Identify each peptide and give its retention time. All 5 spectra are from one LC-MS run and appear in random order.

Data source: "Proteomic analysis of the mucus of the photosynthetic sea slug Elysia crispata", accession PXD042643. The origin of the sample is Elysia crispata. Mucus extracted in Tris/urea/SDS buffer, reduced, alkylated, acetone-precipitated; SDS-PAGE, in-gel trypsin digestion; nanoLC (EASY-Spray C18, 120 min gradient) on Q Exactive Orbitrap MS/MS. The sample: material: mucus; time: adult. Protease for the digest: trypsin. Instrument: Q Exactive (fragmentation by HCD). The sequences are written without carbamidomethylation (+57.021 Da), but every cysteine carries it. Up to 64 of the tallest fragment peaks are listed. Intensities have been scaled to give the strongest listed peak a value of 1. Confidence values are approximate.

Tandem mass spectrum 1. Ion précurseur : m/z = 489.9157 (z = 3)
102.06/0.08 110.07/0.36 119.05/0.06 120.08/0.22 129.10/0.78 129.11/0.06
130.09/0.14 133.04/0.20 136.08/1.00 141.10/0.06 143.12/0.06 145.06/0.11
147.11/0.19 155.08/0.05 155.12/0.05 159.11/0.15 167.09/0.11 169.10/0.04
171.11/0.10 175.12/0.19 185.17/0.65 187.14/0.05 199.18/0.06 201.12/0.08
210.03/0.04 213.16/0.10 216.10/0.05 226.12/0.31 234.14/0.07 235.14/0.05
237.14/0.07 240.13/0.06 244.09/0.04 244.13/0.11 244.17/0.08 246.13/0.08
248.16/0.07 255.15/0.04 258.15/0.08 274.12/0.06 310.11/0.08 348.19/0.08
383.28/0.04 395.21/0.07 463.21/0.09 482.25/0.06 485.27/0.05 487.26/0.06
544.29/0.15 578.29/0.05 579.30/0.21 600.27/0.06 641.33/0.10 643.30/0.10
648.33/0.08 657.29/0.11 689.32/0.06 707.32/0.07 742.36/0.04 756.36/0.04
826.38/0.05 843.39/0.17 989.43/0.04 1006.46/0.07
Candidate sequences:
1. KLNEYLESQDTK - 99%
Annotation: 147.11 y1+ | 248.16 y2+ | 246.13 y4++ | 578.29 y5+ | 707.32 y6+ | 485.27 b4+ | 648.33 b5+ | 129.10 y1-H2O+ | 130.09 y1-NH3+ | 689.32 y6-H2O+ | 102.06 Imm-E | 136.08 Imm-Y
tR = 20.9 min

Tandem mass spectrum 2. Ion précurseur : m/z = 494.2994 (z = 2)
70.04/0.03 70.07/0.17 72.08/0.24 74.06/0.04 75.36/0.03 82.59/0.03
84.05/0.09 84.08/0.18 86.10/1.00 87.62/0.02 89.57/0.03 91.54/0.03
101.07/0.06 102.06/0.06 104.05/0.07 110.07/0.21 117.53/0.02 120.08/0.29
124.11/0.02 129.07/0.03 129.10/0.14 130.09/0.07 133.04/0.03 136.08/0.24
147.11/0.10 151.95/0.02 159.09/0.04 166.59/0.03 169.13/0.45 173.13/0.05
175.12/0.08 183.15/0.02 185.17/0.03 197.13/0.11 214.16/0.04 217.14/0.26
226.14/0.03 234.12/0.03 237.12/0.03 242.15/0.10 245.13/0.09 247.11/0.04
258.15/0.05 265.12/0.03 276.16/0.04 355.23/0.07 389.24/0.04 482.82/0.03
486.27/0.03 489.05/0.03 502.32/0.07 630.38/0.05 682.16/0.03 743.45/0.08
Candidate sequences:
1. LMLQLLEK - 99%
Annotation: 147.11 y1+ | 276.16 y2+ | 389.24 y3+ | 502.32 y4+ | 630.38 y5+ | 743.45 y6+ | 245.13 b2+ | 486.27 b4+ | 129.10 y1-H2O+ | 130.09 y1-NH3+ | 258.15 y2-H2O+ | 217.14 a2+ | 355.23 LQL internal | 84.05 Imm-E-H2O | 84.08 Imm-K-NH3 | 86.10 Imm-L/I | 101.07 Imm-Q | 102.06 Imm-E | 104.05 Imm-M
tR = 53.6 min

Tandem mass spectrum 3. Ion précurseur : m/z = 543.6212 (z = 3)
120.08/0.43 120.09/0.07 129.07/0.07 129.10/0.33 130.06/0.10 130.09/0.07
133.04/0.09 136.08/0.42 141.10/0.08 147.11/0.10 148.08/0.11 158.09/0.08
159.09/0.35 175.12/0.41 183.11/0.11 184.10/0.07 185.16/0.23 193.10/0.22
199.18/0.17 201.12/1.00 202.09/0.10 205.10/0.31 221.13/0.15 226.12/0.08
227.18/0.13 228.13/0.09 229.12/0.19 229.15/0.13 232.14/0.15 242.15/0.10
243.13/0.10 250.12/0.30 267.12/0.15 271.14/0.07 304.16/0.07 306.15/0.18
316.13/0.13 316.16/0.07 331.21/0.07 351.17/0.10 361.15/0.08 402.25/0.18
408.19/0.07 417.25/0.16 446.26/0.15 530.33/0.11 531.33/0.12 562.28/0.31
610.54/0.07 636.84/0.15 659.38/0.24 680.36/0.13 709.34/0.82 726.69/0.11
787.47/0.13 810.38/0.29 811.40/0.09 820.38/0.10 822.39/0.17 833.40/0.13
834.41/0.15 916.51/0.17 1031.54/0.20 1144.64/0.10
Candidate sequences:
1. DLQGALDEKELIER - 99%
Annotation: 175.12 y1+ | 304.16 y2+ | 417.25 y3+ | 530.33 y4+ | 659.38 y5+ | 787.47 y6+ | 916.51 y7+ | 1031.54 y8+ | 1144.64 y9+ | 636.84 y11++ | 229.12 b2+ | 158.09 y1-NH3+ | 201.12 a2+ | 242.15 GAL internal
tR = 46.0 min

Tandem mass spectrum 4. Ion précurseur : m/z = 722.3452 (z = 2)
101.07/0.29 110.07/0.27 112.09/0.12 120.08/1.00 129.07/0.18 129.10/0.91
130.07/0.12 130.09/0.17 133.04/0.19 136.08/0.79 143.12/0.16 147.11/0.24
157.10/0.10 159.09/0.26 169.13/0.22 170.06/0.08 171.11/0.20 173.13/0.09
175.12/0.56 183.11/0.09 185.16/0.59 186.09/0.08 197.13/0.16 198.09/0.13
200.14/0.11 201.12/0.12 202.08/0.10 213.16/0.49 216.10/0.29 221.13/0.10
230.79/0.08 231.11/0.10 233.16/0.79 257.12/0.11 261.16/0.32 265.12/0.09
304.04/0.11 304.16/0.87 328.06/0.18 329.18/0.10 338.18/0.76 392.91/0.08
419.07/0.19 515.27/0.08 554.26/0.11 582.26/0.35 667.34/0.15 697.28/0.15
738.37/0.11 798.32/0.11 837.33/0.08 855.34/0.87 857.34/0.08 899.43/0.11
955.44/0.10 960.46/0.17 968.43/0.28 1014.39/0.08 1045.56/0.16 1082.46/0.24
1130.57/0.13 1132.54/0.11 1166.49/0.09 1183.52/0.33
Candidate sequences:
1. IFTNLGTDYDER - 90%
Annotation: 175.12 y1+ | 304.16 y2+ | 582.26 y4+ | 697.28 y5+ | 798.32 y6+ | 855.34 y7+ | 968.43 y8+ | 1082.46 y9+ | 1183.52 y10+ | 261.16 b2+ | 837.33 y7-H2O+ | 1166.49 y10-NH3+ | 233.16 a2+ | 143.12 LG-CO internal | 171.11 LG internal | 198.09 TN-H2O internal | 216.10 TN internal | 329.18 TNL internal | 112.09 Imm-R-NH3 | 120.08 Imm-F | 136.08 Imm-Y
tR = 41.6 min

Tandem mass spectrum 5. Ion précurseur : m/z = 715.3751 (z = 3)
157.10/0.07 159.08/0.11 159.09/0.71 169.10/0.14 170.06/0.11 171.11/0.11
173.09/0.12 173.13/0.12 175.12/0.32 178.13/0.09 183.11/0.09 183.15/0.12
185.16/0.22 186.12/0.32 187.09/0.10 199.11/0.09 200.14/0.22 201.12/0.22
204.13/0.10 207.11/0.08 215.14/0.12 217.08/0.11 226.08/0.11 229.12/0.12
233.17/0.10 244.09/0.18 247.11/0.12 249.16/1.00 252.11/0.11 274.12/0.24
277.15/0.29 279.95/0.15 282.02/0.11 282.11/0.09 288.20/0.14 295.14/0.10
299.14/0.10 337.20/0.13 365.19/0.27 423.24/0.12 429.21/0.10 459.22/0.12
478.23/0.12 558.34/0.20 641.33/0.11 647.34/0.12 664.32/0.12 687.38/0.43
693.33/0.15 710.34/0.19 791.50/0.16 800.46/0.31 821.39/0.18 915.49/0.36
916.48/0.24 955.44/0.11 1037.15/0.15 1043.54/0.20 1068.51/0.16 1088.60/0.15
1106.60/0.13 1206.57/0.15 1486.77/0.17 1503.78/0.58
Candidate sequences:
1. YIIGGHPYSLQDIENGVLR - 99%
Annotation: 175.12 y1+ | 288.20 y2+ | 558.34 y5+ | 687.38 y6+ | 800.46 y7+ | 915.49 y8+ | 1043.54 y9+ | 1503.78 y13+ | 277.15 b2+ | 641.33 b6+ | 1486.77 y13-NH3+ | 664.32 b12-NH3++ | 249.16 a2+ | 252.11 GGH internal | 365.19 IGGH internal
tR = 67.4 min